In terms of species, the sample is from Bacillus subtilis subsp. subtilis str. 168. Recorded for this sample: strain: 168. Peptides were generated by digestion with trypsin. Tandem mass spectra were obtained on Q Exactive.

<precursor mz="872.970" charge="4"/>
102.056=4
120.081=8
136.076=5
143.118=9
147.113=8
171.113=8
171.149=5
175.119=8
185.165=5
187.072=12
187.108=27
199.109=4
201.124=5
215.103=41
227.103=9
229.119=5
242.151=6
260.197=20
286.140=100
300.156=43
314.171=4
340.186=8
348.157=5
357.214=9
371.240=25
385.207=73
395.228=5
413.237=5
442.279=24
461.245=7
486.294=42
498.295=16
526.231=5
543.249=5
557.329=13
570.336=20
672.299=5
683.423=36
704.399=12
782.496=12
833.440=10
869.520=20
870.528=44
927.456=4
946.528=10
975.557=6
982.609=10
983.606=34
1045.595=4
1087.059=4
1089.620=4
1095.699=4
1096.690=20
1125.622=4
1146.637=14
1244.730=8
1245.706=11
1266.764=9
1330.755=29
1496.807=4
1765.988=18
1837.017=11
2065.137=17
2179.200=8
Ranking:
#1 DVAVIGGGNSGIEAAIDLAGIVNHVTVLEFAPELK	0.99
Modified residues: none; Monoisotopic mass: 3487.8562 Da; Explained intensity: 62%; Bond coverage: 21 of 34
Fragment annotation:
102.06: imm(E)
120.08: imm(F)
143.12: int. VA-28
147.11: y(1)
171.11: int. VA
187.11: a(2)
199.11: int. PE-28
201.12: int. VT
215.10: b(2)
227.10: int. PE
229.12: int. ID
242.15: int. LAG
260.20: y(2)
286.14: b(3)
300.16: int. GIE
314.17: int. IEA
340.19: int. PEL
348.16: int. EFA
357.21: a(4)
385.21: b(4)
413.24: int. AIDL
486.29: y(4)
498.30: b(5)
557.33: y(5)
704.40: y(6)
833.44: y(7)
927.46: b(11)
946.53: y(8)
975.56: y(18)^2+
1045.60: y(9)
1089.62: y(20)^2+
1146.64: y(10)
1245.71: y(11)
1496.81: y(13)
1765.99: y(16)
1837.02: y(17)
2065.14: y(19)